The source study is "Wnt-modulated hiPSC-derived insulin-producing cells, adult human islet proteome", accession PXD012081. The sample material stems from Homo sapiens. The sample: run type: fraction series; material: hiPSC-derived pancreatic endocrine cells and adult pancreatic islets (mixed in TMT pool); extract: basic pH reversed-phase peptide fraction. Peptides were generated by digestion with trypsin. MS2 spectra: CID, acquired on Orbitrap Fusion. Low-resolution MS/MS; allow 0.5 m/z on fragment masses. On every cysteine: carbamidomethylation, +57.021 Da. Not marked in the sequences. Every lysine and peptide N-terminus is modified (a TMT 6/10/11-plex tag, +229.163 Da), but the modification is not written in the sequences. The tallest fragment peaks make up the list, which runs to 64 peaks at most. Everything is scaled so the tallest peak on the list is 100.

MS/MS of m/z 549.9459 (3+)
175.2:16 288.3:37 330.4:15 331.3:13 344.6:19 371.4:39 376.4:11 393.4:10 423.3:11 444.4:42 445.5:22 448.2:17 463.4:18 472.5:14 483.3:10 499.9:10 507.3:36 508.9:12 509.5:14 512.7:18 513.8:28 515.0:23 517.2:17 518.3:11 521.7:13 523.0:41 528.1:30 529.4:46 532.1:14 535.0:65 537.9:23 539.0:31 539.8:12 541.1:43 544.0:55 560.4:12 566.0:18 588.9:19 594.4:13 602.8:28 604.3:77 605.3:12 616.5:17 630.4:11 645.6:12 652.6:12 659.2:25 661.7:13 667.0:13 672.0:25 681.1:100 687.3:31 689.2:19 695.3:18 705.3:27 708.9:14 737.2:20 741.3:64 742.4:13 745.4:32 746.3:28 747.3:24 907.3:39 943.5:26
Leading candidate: YNPTW[+15.9949]HCIVGR
Estimated probability: 0.90
Next best: none in contention
PTMs: oxidation on W5 | Mass error: -1.9 ppm | Explained intensity: 38% | Cleavages seen: 7 of 10 | Measured neutral mass: 1646.816 Da | Residues whose order the peaks leave open: P3-T4, H6-C7, I8-V9
Peak annotations: 175.2 [y1] | 444.4 [y4] | 741.3 [y6] | 371.4 [y6^2] | 943.5 [y7] | 472.5 [y7^2] | 393.4 [b1] | 507.3 [b2] | 705.3 [b4] | 907.3 [b5] | 602.8 [b7^2] | 708.9 [b9^2] | 687.3 [b4-H2O] | 513.8 [b6-H2O^2 or y8-H2O^2] | 523.0 [y8^2 or b6^2] | 604.3 [y5 or b3] | 544.0 [precursor-H2O^3] | 742.4 [y6 iso1]